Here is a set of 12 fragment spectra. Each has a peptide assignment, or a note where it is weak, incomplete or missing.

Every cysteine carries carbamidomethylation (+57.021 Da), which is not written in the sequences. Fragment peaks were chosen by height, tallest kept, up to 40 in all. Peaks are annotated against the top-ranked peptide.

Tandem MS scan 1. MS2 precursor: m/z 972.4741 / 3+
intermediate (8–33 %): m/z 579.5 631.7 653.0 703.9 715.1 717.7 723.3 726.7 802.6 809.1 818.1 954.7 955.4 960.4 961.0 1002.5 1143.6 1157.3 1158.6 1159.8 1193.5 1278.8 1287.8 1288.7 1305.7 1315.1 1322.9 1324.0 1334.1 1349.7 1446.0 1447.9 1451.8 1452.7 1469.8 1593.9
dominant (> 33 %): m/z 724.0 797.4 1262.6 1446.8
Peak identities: 1446.8 y13, 724.0 y13++, 797.4 y14++, 1262.6 y11, 631.7 y11++, 1452.7 b13-NH3, 1305.7 b12-NH3, 802.6 y7, 1349.7 y12, 1158.6 b11-NH3, 1447.9 y13 iso1, 954.7 y17-H2O++, 1002.5 y9, 1469.8 b13, 715.1 y13-H2O++, 1593.9 y14
Best candidate: QPTPDK(+8)AEDNAFFPSPYSLSQYTAPK(+8) (prob. 0.90)
Mods: a heavy SILAC label on K6 and a heavy SILAC label on K26 | Cleavages seen: 6 of 25 | Protein match: Protein/nucleic acid deglycase HchA (hchA, A6QEK3) | Species: Staphylococcus aureus | Measured neutral mass: 2914.400 Da

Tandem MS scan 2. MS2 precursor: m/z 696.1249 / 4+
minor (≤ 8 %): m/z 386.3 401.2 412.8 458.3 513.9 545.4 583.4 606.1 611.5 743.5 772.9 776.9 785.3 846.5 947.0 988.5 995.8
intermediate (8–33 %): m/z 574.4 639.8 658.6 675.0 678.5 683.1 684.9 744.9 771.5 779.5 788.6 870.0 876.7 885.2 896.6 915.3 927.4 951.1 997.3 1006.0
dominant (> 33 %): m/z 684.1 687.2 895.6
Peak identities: 684.1 y18-H2O+++ or y18-NH3+++, 658.6 y5, 788.6 b14++, 771.5 y6, 870.0 b15++, 1006.0 b18++, 876.7 b23+++ or y15++, 927.4 b16++, 997.3 b18-H2O++, 744.9 b13++, 545.4 y4, 743.5 y13-H2O++, 583.4 b10++, 386.3 y6++, 458.3 b8++
Best candidate: NR(+10)VDGYVTNK(+8)LPLSYNGTIIDQFK(+8) (prob. 0.90)
Mods: a heavy SILAC label on R2, a heavy SILAC label on K10 and a heavy SILAC label on K24 | Cleavages seen: 9 of 23 | Protein match: Aminopeptidase PepS (pepS, A0A0H3K9D2) | Species: Staphylococcus aureus | Measured neutral mass: 2780.470 Da

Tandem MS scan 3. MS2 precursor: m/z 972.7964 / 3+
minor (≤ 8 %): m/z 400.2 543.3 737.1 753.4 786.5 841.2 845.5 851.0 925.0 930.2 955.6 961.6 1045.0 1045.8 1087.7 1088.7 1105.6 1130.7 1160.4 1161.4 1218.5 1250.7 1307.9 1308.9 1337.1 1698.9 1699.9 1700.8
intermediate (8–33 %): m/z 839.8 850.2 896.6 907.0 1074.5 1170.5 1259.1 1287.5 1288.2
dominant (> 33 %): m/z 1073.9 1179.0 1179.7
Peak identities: 1179.0 y19++, 1073.9 y17++, 850.2 y13++, 1287.5 y21++, 839.8 y20+++, 1170.5 y19-NH3++, 1699.9 y13 iso1, 1698.9 y13, 400.2 y3-NH3, 845.5 y6, 737.1 y11++, 543.3 b5-H2O, 1250.7 b21++, 1045.0 y16++, 753.4 b7-H2O, 1105.6 b10, 1218.5 b11
Best candidate: ETIGCPIGNYIPEWNDLVYHQDFK(+8) (prob. 0.90)
Mods: a heavy SILAC label on K24 | Cleavages seen: 10 of 23 | Protein match: Glutamate synthase, small subunit (gltD, A0A0H3K6D0) | Species: Staphylococcus aureus | Measured neutral mass: 2915.367 Da

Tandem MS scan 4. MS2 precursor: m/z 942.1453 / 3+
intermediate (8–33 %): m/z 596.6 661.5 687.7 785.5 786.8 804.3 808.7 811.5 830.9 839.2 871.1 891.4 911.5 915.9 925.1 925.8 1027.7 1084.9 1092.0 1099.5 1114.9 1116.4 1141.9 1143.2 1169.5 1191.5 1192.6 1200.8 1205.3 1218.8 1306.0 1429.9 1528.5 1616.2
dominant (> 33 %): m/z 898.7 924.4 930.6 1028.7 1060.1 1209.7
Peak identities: 1028.7 b17++, 1209.7 y11, 898.7 y8, 687.7 b11++, 808.7 b13++
Best candidate: VIDDIFK(+8)NYEQIEPTIEVENGNTK(+8) (prob. 0.85)
Mods: a heavy SILAC label on K7 and a heavy SILAC label on K24 | Cleavages seen: 4 of 23 | Protein match: Uncharacterized protein (NWMN_0905, A0A0H3KC02) | Species: Staphylococcus aureus | Measured neutral mass: 2823.414 Da

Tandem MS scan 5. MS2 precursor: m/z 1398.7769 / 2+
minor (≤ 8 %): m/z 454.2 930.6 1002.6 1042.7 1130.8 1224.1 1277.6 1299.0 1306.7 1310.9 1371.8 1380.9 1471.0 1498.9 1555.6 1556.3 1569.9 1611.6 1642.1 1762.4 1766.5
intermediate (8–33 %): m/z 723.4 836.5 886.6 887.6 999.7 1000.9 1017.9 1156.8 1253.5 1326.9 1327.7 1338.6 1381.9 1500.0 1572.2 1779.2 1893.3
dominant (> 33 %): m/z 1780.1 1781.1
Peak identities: 1781.1 y18 iso1, 1780.1 y18, 1326.9 y13, 999.7 b10-H2O, 1893.3 y19, 1381.9 b14-H2O, 1327.7 y13 iso1, 1000.9 b10-H2O iso1, 1156.8 y11, 886.6 b9-H2O, 1500.0 a16, 1017.9 b10, 887.6 b9-H2O iso1, 1498.9 y15, 1380.9 y14-NH3, 1471.0 b15, 1569.9 y16, 1299.0 b13, 1042.7 y10
Best candidate: YSVLTAVGLLPIATAGINIEAMMIGAAK(+8) (prob. 0.90)
Mods: a heavy SILAC label on K28 | Cleavages seen: 7 of 27 | Protein match: Glucose-6-phosphate isomerase (pgi, A6QFH3) | Species: Staphylococcus aureus | Measured neutral mass: 2795.539 Da

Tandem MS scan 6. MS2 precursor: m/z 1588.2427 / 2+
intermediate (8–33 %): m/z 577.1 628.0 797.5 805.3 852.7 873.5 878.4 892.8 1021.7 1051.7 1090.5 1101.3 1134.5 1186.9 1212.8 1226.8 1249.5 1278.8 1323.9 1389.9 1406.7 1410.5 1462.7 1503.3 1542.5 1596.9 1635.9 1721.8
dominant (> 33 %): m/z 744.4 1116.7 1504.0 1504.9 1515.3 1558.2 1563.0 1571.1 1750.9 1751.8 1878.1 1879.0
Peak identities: 1879.0 y15, 1116.7 b10-H2O, 1504.0 y12, 744.4 b7-NH3, 1051.7 y8, 873.5 b8-NH3, 1389.9 y11-NH3, 1021.7 y16++, 1406.7 y11, 1134.5 b10, 1278.8 y10
Best candidate: QTVTSLMEIMYEDMPQNLAEQYEIYK(+8) (prob. 0.60)
Measured neutral mass: 3174.471 Da

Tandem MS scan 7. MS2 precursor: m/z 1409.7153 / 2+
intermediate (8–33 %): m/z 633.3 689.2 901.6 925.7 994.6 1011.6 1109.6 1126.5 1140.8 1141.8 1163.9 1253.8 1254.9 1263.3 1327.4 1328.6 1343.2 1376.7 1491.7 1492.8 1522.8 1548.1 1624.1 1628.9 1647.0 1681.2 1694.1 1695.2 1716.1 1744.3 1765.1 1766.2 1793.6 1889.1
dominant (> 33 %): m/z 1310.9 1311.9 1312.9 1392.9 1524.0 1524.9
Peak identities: 1310.9 y12, 1392.9 y13-NH3 or b13-NH3, 1253.8 y11, 1140.8 y10, 1491.7 b14-NH3, 1522.8 y14, 1126.5 b10, 1492.8 b14-NH3 iso1, 1254.9 y11 iso1, 994.6 y9-NH3, 1141.8 y10 iso1, 1109.6 b10-NH3, 1011.6 y9
Best candidate: VANYDNQSYAAVIVGLESSPEELITK(+8) (prob. 0.60)
Measured neutral mass: 2817.416 Da

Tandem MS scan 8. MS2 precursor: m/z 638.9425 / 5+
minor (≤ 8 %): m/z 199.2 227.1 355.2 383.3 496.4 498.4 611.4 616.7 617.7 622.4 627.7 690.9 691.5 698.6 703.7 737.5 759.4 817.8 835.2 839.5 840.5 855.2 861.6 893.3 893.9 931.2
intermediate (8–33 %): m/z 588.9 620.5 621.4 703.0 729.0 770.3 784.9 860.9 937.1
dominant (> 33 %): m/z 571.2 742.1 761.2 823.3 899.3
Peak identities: 761.2 y19+++, 823.3 y21+++, 899.3 y23+++, 937.1 y24+++, 860.9 y22+++, 784.9 y20+++, 729.0 y18+++, 839.5 b8, 611.4 b6, 840.5 b8 iso1, 199.2 a2, 496.4 b5, 383.3 b4, 227.1 b2
Best candidate: IIGVLDIDAPITDR(+10)FDDNDK(+8)EHLEAIVK(+8) (prob. 0.90)
Mods: a heavy SILAC label on R14, a heavy SILAC label on K20 and a heavy SILAC label on K28 | Cleavages seen: 8 of 27 | Protein match: Uncharacterized protein (NWMN_1612, A0A0H3K914) | Species: Staphylococcus aureus | Measured neutral mass: 3189.676 Da

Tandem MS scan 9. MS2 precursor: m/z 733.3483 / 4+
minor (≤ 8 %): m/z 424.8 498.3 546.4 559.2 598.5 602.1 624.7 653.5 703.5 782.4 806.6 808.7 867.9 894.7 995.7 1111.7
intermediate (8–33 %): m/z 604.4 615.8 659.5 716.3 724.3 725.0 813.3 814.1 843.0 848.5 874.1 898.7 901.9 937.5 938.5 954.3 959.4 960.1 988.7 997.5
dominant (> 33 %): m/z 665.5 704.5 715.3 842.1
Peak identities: 842.1 y15++, 665.5 y18+++, 704.5 y12++, 813.3 y14++, 937.5 b7, 898.7 y16++, 848.5 y7, 938.5 b7 iso1, 997.5 y18++, 988.7 y18-H2O++, 959.4 b17-H2O++, 624.7 b10++, 498.3 y8++, 653.5 b11++, 598.5 y10++, 806.6 b6, 424.8 y7++, 995.7 y8
Best candidate: YFK(+8)TEEMPTLGFAPDAEFPCIHGEK(+8) (prob. 0.90)
Mods: a heavy SILAC label on K3 and a heavy SILAC label on K25 | Cleavages seen: 9 of 24 | Protein match: Putative dipeptidase SAV1751 (SAV1751, Q7A2R1) | Species: Staphylococcus aureus | Measured neutral mass: 2929.364 Da

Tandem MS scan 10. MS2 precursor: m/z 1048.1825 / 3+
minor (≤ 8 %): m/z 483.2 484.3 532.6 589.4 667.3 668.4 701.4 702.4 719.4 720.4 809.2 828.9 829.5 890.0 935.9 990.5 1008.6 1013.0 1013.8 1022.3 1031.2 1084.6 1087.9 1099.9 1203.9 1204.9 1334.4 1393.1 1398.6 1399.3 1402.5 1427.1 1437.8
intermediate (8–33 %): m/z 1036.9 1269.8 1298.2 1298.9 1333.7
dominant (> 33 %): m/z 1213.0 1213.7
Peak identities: 1213.0 y23++, 1333.7 y26++, 935.9 y18++, 828.9 y8, 1393.1 y14, 1013.8 y10, 1099.9 y21++
Best candidate: QYGEAGLPENTINVYTNGHAGQSLAAYAPK(+8) (prob. 0.90)
Mods: a heavy SILAC label on K30 | Cleavages seen: 7 of 29 | Protein match: Glutamate synthase, large subunit (gltB, A0A0H3KEH4) | Species: Staphylococcus aureus | Measured neutral mass: 3141.526 Da

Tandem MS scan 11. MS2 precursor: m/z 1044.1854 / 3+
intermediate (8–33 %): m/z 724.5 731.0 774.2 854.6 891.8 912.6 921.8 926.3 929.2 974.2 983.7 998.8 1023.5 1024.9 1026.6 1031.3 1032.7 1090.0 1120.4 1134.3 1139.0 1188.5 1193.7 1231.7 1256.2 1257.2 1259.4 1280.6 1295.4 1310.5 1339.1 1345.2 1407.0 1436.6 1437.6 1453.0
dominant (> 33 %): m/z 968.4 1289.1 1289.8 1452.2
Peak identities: 1139.0 b21++, 1031.3 y19++, 854.6 y8, 983.7 b9, 1231.7 b23++, 912.6 b8
Best candidate: QNSNIELIASENFVSEAVMEAQGSVLTNK(+8) (prob. 0.60)
Measured neutral mass: 3129.534 Da

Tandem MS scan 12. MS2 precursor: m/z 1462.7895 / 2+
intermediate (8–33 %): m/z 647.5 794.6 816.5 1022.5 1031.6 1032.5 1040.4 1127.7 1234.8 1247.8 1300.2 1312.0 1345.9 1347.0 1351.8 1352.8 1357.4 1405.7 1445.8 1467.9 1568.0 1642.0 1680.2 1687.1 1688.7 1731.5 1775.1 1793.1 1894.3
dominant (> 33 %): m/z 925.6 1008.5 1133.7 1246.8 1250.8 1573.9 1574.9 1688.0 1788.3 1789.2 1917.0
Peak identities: 1133.7 y10, 1573.9 y14, 1246.8 y11, 1788.3 y16, 1789.2 y16 iso1, 1917.0 y17, 1008.5 b10, 1247.8 y11 iso1, 1351.8 b13, 1352.8 b13 iso1, 1687.1 y15, 1345.9 y12, 1347.0 y12 iso1, 1032.5 y9, 1775.1 b17-NH3, 794.6 b8, 1300.2 y24++
Best candidate: LVNVPALSDVETINNVLTTLNADVTYK(+8) (prob. 0.90)
Mods: a heavy SILAC label on K27 | Cleavages seen: 10 of 26 | Protein match: UDP-N-acetylglucosamine 1-carboxyvinyltransferase 1 (murA1, Q931H5) | Species: Staphylococcus aureus | Measured neutral mass: 2923.564 Da

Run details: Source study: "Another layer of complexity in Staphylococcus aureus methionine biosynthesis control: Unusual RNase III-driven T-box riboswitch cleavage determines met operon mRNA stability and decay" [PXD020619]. Organism: Staphylococcus aureus subsp. aureus str. Newman. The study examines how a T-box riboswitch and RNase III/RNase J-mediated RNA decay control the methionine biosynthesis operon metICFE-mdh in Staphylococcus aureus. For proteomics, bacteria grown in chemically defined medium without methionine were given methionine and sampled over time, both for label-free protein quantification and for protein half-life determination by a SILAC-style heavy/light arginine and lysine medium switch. Proteolytic enzyme: trypsin. Expect fragment mass errors of up to 0.5 m/z.